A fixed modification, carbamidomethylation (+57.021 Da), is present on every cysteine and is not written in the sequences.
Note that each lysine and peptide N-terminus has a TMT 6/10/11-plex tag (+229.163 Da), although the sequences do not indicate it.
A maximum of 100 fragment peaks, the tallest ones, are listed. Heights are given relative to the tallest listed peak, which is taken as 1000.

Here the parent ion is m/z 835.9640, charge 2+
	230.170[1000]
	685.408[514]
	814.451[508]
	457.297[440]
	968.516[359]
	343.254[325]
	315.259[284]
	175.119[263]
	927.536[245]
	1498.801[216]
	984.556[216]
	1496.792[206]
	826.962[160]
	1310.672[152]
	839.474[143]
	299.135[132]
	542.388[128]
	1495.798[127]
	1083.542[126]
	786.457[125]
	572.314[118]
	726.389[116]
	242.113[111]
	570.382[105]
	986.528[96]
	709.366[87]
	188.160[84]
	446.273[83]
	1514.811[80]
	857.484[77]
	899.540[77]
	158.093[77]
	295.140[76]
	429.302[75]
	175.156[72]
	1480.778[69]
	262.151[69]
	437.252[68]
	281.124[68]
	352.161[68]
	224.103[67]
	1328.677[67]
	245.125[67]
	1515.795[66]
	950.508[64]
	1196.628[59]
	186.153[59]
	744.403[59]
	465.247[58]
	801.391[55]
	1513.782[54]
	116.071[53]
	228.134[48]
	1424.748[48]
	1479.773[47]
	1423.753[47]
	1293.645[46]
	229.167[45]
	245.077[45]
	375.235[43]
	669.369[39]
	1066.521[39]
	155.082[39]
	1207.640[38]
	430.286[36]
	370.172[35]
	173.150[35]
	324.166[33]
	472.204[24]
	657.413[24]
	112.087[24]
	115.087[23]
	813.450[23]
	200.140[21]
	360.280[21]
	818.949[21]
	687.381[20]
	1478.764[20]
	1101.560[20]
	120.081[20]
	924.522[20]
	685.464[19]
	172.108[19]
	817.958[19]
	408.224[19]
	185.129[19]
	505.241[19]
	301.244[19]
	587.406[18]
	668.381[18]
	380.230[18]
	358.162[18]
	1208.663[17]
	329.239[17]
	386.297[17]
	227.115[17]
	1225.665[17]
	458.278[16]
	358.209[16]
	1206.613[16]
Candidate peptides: {"LNIDEIGP(ox)QALSR": "more likely than not, 70%", "none of these": "less likely, 30%"}
Measured neutral mass: 1669.913 Da
Peak annotations:
112.087,Imm-R-NH3
158.093,y1-NH3
175.119,y1
185.129,internal-AL
200.140,internal-NI-CO
228.134,internal-NI
230.170,cleaved tag
242.113,internal-P(ox)Q
245.077,internal-DE
245.125,y2-NH3
262.151,y2
299.135,internal-GP(ox)Q
315.259,a1
343.254,b1
358.162,internal-IDE
358.209,y3-NH3
370.172,internal-GP(ox)QA
375.235,y3
429.302,a2
446.273,y4
457.297,b2
472.204,internal-NIDE
542.388,a3
570.382,b3
657.413,a4
668.381,b4-NH3
669.369,y6-H2O
685.408,b4
687.381,y6
726.389,y7-H2O
744.403,y7
786.457,a5
814.451,b5
826.962,precursor-H2O(2+)
839.474,y8-H2O
857.484,y8
899.540,a6
927.536,b6
968.516,y9-H2O
984.556,b7
986.528,y9
1083.542,y10-H2O
1101.560,y10
1196.628,y11-H2O
1225.665,b9
1310.672,y12-H2O
1328.677,y12

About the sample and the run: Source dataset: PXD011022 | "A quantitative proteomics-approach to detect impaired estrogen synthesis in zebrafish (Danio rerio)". The sample originates from Danio rerio. Sample conditions: material: testis; time: 21 days exposure. Enzyme used for proteolysis: trypsin. Analysis was carried out on Q Exactive.